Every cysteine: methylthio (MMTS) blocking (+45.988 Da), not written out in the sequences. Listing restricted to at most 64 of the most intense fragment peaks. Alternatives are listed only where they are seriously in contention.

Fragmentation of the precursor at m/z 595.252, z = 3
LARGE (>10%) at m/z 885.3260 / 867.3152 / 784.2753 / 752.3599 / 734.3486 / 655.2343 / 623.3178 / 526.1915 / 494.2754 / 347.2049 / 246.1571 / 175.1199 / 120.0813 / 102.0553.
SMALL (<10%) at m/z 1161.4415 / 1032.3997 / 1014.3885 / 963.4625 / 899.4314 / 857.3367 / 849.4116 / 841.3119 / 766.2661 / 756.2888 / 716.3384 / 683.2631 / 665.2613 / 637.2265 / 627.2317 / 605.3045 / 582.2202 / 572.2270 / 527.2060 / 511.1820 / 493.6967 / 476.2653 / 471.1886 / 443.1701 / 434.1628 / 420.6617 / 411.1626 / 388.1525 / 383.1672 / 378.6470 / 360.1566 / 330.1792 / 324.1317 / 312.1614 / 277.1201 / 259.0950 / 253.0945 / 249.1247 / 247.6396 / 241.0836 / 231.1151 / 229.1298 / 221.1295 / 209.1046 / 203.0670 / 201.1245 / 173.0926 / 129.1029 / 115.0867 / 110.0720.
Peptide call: YIYGGSESYRHM[Oxidation]CR
Posterior probability: 60%
Identified fragments:
ion	m/z
E immonium	102.06
H immonium	110.07
y1+	175.12
y8++	572.23
y7+	1014.39

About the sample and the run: Species: Saccharomyces cerevisiae. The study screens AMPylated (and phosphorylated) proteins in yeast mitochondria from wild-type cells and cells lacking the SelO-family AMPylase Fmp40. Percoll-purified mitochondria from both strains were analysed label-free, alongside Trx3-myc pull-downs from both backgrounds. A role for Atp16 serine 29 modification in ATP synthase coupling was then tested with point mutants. Experimental condition: material: mitochondria; method: Orbitrap Exploris 480, DDA positive mode. The protease here was trypsin.